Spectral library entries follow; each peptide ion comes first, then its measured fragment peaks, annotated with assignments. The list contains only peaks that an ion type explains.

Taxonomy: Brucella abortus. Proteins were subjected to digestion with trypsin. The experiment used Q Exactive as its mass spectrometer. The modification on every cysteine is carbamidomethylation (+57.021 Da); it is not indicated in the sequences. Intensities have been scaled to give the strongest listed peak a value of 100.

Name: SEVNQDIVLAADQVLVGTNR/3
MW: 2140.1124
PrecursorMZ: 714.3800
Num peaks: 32
143.082 3 int(AA)
175.120 25 y1
187.072 4 int(AD)
189.087 11 a2
213.160 6 int(IV)
217.083 26 b2
243.111 5 int(NQ)
244.094 19 int(QD)
258.109 13 int(AAD)
289.163 6 y2
315.132 11 int(ADQ)
357.177 4 int(QDI)
358.138 11 int(NQD)
371.194 13 int(LAAD)
386.168 11 int(AADQ)
390.211 15 y3
430.204 15 y4-NH3
447.232 85 y4
546.301 74 y5
659.385 100 y6
673.277 11 b6
758.458 37 y7
786.366 20 b7
868.408 6 b8-NH3
869.483 5 y8-NH3
885.430 30 b8
886.516 22 y8
998.516 13 b9
1001.533 20 y9
1069.555 6 b10
1072.582 22 y10
1143.618 17 y11
Assignment confidence: very high

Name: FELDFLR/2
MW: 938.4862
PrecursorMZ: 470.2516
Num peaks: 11
120.081 100 F immonium
175.119 15 y1
249.124 45 a2
263.103 3 int(DF)
277.118 17 b2
418.245 2 y3-NH3
435.272 32 y3
550.298 21 y4
663.384 56 y5
774.418 4 y6-H2O
792.427 24 y6
Assignment confidence: very high

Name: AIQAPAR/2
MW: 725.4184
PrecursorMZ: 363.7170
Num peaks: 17
141.103 2 int(AP-CO)
157.134 83 a2
169.098 6 int(AP)
172.109 26 int(QA-CO)
175.120 20 y1
185.129 12 b2
200.103 2 int(QA)
242.150 2 int(IQ)
246.156 5 y2
313.187 5 b3
325.200 1 y3-H2O
326.184 23 y3-NH3
343.210 39 y3
397.221 5 y4-NH3
414.247 47 y4
525.280 29 y5-NH3
542.306 100 y5
Assignment confidence: very high

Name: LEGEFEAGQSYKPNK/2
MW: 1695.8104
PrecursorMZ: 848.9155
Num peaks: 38
120.081 15 F immonium
129.102 19 y1-H2O
147.113 6 y1
187.071 6 int(EG)
215.140 44 a2
243.134 43 b2
261.156 14 y2
277.118 15 int(EF)
298.103 5 int(EGE-H2O)
300.155 23 b3
316.116 11 int(EGE)
334.138 13 int(GEF)
340.199 4 y3-H2O
341.182 7 y3-NH3
348.158 5 int(FEA)
358.207 100 y3
401.202 6 a4
429.197 19 b4
463.181 11 int(EGEF)
486.307 27 y4
634.815 12 y11(2+)
649.374 6 y5
719.339 4 y13-NH3(2+)
727.854 23 y13(2+)
736.404 25 y6
792.369 6 y14(2+)
792.874 6 y14(2+) isotope
839.897 5 p-H2O(2+)
840.395 13 p-NH3(2+)
864.451 11 y7
904.450 6 y8-NH3
921.486 63 y8
992.517 67 y9
1103.551 4 y10-H2O
1121.561 46 y10
1268.637 35 y11
1437.672 4 y13-NH3
1454.696 31 y13
Assignment confidence: very high

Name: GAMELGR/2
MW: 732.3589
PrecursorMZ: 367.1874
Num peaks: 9
129.067 3 b2
158.092 12 y1-NH3
175.120 28 y1
232.141 100 y2
260.107 8 b3
328.198 3 y3-NH3
345.225 61 y3
371.140 30 b4-H2O
456.258 52 y4-H2O
Assignment confidence: high